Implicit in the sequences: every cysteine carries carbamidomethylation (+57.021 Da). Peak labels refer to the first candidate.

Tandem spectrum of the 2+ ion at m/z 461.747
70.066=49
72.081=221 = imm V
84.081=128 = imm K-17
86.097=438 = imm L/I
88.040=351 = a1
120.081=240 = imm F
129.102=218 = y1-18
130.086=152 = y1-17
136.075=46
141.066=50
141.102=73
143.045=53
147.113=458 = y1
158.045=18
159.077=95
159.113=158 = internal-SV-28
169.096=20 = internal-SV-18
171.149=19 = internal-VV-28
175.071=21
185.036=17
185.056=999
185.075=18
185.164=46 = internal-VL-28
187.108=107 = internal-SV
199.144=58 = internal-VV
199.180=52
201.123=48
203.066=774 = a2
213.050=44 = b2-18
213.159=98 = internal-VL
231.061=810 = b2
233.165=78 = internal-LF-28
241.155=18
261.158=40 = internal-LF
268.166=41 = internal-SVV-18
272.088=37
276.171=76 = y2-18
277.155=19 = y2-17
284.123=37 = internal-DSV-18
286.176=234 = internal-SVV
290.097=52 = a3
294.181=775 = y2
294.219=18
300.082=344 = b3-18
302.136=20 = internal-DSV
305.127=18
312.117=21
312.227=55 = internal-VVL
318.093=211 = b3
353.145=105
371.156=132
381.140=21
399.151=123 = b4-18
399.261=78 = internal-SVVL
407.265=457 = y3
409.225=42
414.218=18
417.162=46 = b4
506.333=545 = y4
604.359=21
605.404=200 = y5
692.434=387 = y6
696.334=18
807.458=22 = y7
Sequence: DDSVVLFK (confidence 99%)
Chemical formula: C42H67N9O14
Calculated monoisotopic mass: 921.4807 Da
Intensity explained: 80%
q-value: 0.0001
Organism: Psylliodes chrysocephalus
Observed mass: 921.479 Da

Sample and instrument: Species: Psylliodes chrysocephalus. Sample details: material: whole body, adult females (pool of 4). The digest was prepared with trypsin. Precursors were fragmented using HCD; instrument: Q Exactive.